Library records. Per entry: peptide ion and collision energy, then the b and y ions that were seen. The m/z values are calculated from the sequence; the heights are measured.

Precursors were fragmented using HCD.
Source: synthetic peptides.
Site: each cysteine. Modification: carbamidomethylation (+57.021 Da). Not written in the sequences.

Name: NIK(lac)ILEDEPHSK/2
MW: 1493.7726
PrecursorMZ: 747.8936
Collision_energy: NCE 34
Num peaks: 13
147.113 103 y1
228.134 275 b2
234.145 134 y2
371.204 107 y3
428.250 999 b3
468.257 967 y4
541.334 95 b4
597.299 218 y5
712.326 261 y6
841.369 355 y7
954.453 881 y8
1067.537 730 y9
1267.653 505 y10

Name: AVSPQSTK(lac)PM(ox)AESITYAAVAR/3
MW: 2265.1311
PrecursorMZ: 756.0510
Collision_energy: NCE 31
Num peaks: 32
171.113 370 b2
175.119 403 y1
246.156 66 y2
258.145 413 b3
345.224 155 y3
355.198 95 b4
416.262 263 y4
432.751 46 y8++
484.756 45 b9++
487.299 430 y5
558.274 123 b10++
576.306 62 y11++
593.792 49 b11++
650.362 672 y6
658.314 116 b12++
671.336 80 b7
698.350 462 y13++
751.410 999 y7
798.409 11 y14++
864.494 195 y8
871.452 116 b8
890.427 10 b16++
951.526 400 y9
968.505 13 b9
1005.004 72 y18++
1080.568 296 y10
1115.540 78 b10
1151.605 184 y11
1395.694 83 y13
1515.736 15 b14
1595.810 13 y14
1850.884 14 b17

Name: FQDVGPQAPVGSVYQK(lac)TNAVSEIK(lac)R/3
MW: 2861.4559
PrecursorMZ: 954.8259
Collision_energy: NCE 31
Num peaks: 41
175.119 437 y1
276.134 217 b2
352.701 4 y5++
375.235 288 y2
391.161 461 b3
488.319 163 y3
490.230 74 b4
545.299 18 y9++
547.251 98 b5
617.362 165 y4
644.304 27 b6
645.357 25 y10++
704.394 999 y5
709.386 36 y11++
772.362 53 b7
790.918 4 y12++
803.462 350 y6
843.400 316 b8
874.499 262 y7
887.444 31 b16++
912.479 44 y15++
937.968 4 b17++
988.542 342 y8
1010.539 117 y17++
1030.508 30 b19++
1039.521 37 b10
1046.058 10 y18++
1089.590 549 y9
1096.542 58 b11
1123.558 9 b21++
1158.613 29 y20++
1183.574 93 b12
1187.124 29 y21++
1282.643 55 b13
1289.706 336 y10
1358.201 6 y24++
1417.765 137 y11
1573.765 23 b15
1580.828 109 y12
1679.896 16 y13
1823.950 4 y15

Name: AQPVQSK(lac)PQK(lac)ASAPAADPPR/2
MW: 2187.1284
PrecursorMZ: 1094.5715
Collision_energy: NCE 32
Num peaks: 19
175.119 189 y1
200.103 236 b2
272.172 50 y2
297.156 63 b3
369.224 999 y3
396.224 81 b4
524.283 74 b5
555.289 17 y5
611.315 82 b6
723.378 246 y7
811.431 58 b7
881.448 140 y9
896.963 115 y16++
952.485 52 y10
995.024 345 y18++
1377.712 608 y13
1465.765 27 b13
1664.860 46 y15
1891.987 38 y17

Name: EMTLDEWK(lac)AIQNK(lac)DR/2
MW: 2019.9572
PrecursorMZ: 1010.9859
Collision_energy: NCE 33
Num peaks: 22
175.119 185 y1
261.090 126 b2
290.146 76 y2
362.138 116 b3
475.222 9 b4
490.262 89 y3
590.249 34 b5
604.305 265 y4
651.844 8 y9++
719.292 36 b6
732.363 484 y5
845.448 441 y6
905.371 31 b7
916.485 999 y7
1105.487 35 b8
1116.601 723 y8
1176.524 22 b9
1302.680 498 y9
1431.723 266 y10
1546.750 378 y11
1659.834 82 y12
1760.881 49 y13

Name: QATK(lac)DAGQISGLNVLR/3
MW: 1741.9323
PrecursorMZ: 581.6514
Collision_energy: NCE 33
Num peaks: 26
175.119 135 y1
200.103 17 b2
288.203 53 y2
301.151 13 b3
307.703 10 y5++
308.650 39 b5++
344.169 52 b6++
372.680 52 b7++
379.730 11 y7++
387.271 46 y3
436.272 7 y8++
436.709 15 b8++
493.251 6 b9++
501.267 26 b4
501.314 195 y4
614.398 79 y5
616.294 86 b5
671.420 404 y6
687.331 75 b6
744.352 65 b7
758.452 999 y7
871.536 249 y8
872.411 141 b8
985.495 8 b9
999.595 15 y9
1129.548 8 b11

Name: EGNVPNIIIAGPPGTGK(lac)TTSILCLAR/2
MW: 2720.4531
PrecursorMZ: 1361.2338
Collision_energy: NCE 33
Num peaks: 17
175.119 136 y1
187.071 23 b2
246.156 67 y2
301.114 345 b3
359.240 57 y3
400.183 181 b4
497.235 36 b5
611.278 45 b6
724.362 257 b7
837.446 243 b8
850.954 492 y16++
950.531 71 b9
1021.568 39 b10
1078.589 44 b11
1291.704 37 y11
1449.773 59 y13
1700.900 999 y16

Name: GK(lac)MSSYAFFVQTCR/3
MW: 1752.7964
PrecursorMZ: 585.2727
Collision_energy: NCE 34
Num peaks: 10
175.119 999 y1
258.145 621 b2
389.185 115 b3
514.753 52 y8++
546.247 345 b9++
563.249 56 b5
564.256 45 y4
726.313 145 b6
797.350 230 b7
944.418 131 b8

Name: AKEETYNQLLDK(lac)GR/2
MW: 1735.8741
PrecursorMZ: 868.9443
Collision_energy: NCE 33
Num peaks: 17
175.119 999 y1
200.139 591 b2
232.140 263 y2
329.182 401 b3
432.257 864 y3
458.225 175 b4
547.283 486 y4
559.272 120 b5
660.367 791 y5
773.452 401 y6
833.426 276 y13++
901.510 211 y7
1015.553 858 y8
1178.616 608 y9
1279.664 835 y10
1408.707 482 y11
1537.749 562 y12

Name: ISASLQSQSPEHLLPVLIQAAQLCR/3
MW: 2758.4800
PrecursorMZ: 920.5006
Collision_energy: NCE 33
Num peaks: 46
175.119 77 y1
201.123 140 b2
272.160 29 b3
335.150 52 y2
359.193 115 b4
423.716 8 y7++
448.234 61 y3
472.277 28 b5
576.292 87 y4
600.335 25 b6
633.310 50 b12++
634.861 24 y11++
647.329 191 y5
687.367 9 b7
689.852 40 b13++
718.366 289 y6
746.394 16 b14++
815.426 8 b8
816.474 14 y14++
844.454 6 b16++
846.425 387 y7
902.458 15 b9
929.522 33 y16++
959.509 292 y8
973.038 22 y17++
1037.067 8 y18++
1072.593 241 y9
1080.583 69 y19++
1128.553 13 b11
1144.613 38 y20++
1171.662 57 y10
1201.155 29 y21++
1244.671 39 y22++
1265.612 66 b12
1268.714 999 y11
1280.189 26 y23++
1323.705 36 y24++
1378.696 91 b13
1381.798 188 y12
1491.780 124 b14
1494.882 71 y13
1631.941 18 y14
1687.901 17 b16
1800.985 11 b17
1858.037 19 y16
1945.069 8 y17

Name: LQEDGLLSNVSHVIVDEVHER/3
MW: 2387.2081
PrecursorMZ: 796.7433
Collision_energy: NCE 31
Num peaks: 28
175.119 383 y1
242.150 396 b2
304.162 61 y2
441.220 58 y3
540.289 64 y4
543.241 14 b5
548.293 37 y9++
656.325 5 b6
660.339 192 y11++
669.331 158 y5
709.873 77 y12++
753.402 103 b14++
766.894 29 y13++
769.409 49 b7
784.358 122 y6
810.410 37 y14++
856.441 8 b8
866.952 20 y15++
883.427 156 y7
923.495 161 y16++
952.005 999 y17++
996.511 290 y8
1043.034 8 b19++
1095.579 120 y9
1107.556 102 b20++
1232.638 154 y10
1319.670 192 y11
1418.739 46 y12